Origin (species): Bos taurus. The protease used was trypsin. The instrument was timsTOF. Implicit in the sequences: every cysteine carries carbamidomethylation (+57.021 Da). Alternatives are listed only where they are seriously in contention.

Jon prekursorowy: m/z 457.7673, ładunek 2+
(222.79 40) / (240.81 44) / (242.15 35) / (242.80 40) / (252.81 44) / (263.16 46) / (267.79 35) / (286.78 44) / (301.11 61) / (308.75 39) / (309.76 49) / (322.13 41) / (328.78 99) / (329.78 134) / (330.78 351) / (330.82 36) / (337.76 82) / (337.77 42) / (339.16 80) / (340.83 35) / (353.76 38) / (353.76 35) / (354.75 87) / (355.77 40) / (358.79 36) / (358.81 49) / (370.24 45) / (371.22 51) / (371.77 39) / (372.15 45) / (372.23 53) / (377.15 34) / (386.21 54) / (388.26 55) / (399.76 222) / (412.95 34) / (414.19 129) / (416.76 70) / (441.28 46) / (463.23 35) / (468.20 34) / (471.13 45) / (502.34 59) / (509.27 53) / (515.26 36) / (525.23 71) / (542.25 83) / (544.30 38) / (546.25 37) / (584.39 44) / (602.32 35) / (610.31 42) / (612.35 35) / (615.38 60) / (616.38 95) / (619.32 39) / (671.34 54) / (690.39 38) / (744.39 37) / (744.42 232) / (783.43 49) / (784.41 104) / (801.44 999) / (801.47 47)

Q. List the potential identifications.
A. LGENLQLK
Certainty: 0.99

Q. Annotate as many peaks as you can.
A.
y3	388.26
y5	615.38
y6	744.42
y7	801.44
b4	414.19
y3-NH3	371.22
y7-H2O	783.43
y7-NH3	784.41
b5-H2O	509.27
int. GEN	301.11